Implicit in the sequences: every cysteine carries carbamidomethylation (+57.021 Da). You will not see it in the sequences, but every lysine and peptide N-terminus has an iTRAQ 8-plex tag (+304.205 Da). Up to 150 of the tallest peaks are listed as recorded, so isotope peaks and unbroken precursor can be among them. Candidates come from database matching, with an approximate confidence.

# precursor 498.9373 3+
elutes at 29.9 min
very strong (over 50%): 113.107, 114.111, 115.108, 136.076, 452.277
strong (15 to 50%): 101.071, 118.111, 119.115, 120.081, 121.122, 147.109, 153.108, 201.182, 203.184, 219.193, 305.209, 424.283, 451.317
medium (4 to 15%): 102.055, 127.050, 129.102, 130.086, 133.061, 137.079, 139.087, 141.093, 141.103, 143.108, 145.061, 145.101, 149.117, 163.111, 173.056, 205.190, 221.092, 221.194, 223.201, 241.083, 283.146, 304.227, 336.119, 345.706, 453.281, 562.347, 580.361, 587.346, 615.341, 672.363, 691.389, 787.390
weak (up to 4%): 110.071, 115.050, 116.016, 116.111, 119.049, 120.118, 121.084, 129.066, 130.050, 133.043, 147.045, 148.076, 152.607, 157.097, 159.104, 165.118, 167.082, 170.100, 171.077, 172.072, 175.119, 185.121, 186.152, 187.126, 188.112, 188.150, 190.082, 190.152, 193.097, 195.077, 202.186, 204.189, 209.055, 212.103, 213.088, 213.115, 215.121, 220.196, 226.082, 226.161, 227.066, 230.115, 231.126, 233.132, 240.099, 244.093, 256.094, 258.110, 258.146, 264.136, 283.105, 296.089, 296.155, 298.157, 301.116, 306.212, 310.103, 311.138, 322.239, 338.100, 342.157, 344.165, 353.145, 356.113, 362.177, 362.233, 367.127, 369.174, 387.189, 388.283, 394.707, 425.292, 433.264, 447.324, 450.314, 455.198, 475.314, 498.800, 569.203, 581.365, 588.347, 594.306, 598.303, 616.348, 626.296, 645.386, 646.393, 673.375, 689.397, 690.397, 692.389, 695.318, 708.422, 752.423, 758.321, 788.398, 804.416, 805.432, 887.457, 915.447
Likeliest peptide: FYGDQEK
Confidence in the match: 99%
Other possibilities: none
Mods: only the fixed ones
Theoretical neutral mass: 1493.7976 Da
Explained intensity: 66%
Cleavages seen: 6 of 6
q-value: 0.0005
Explained peaks:
101.071,Imm-Q
102.055,Imm-E
113.107,reporter ion
114.111,reporter ion
115.108,reporter ion
116.111,reporter ion
118.111,reporter ion
119.115,reporter ion
120.118,reporter ion
121.122,reporter ion
136.076,Imm-Y
137.079,Imm-Y iso1
145.061,int(GD-CO)
173.056,int(GD)
193.097,int(YG-CO)
221.092,int(YG)
226.161,y1++
230.115,int(QE-CO)
240.099,int(QE-H2O)
244.093,int(DQ)
258.110,int(QE)
305.209,whole tag
306.212,whole tag iso1
336.119,int(YGD)
345.706,y3-H2O++
424.283,a1
451.317,y1
452.277,b1
453.281,b1 iso1
562.347,y2-H2O
580.361,y2
581.365,y2 iso1
587.346,a2
588.347,a2 iso1
615.341,b2
616.348,b2 iso1
672.363,b3
690.397,y3-H2O
691.389,y3-NH3
692.389,y3-NH3 iso1
708.422,y3
787.390,b4
788.398,b4 iso1
805.432,y4-H2O
887.457,a5
915.447,b5

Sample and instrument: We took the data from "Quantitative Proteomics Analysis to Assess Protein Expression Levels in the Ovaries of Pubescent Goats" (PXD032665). Species: Capra hircus. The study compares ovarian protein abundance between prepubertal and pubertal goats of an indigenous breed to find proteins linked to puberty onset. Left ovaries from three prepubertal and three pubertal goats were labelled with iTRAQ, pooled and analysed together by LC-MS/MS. Peptides were produced with trypsin as the protease. The instrument was Q Exactive HF.